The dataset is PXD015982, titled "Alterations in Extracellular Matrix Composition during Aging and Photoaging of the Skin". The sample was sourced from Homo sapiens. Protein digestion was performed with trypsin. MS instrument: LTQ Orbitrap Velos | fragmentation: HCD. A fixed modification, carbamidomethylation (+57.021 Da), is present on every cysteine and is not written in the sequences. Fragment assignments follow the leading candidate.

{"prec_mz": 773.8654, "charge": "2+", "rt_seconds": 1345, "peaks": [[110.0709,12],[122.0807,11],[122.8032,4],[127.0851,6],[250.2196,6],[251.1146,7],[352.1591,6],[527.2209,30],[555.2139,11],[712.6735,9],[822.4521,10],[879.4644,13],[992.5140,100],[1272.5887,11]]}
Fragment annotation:
- Imm-H, 110.07
- int(HP(+15.99)), 251.11
- a6, 527.22
- b6, 555.21
- y8, 822.45
- y9, 879.46
- y10, 992.51
Peptide call: DGTSGHP(+15.99)GP(+15.99)IGPP(+15.99)GPR, probability 0.10 or DGTSGHP(+15.99)GPIGP(+15.99)P(+15.99)GPR, probability 0.10 or DGTSGHP(+15.99)GPIGPP(+15.99)GP(+15.99)R, probability 0.10